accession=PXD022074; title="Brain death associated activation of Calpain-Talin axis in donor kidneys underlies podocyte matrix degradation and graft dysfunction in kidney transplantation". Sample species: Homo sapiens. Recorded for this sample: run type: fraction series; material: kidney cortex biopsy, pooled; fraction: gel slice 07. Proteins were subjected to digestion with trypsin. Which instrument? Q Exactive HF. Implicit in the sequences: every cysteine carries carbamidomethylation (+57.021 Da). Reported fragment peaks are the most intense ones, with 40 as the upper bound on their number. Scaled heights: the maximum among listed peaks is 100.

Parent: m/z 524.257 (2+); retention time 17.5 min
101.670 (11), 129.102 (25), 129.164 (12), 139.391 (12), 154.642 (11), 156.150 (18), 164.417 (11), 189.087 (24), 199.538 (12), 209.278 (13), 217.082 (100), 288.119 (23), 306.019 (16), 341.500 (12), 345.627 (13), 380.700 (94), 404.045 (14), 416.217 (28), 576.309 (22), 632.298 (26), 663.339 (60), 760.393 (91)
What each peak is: 576.309 -> y5; 663.339 -> y6 +S; 760.393 -> y7 +P; 380.700 -> y7++; 416.217 -> y8++ +A; 217.082 -> b2 +SE; 288.119 -> b3 +A; 129.102 -> y1-H2O; 189.087 -> a2
Shortlist:
1) SEAPSGESRK (0.90)
Formula: C41H70N14O18
Theoretical neutral mass: 1046.4993 Da
Order not shown by the fragments: S1-E2, G6-K10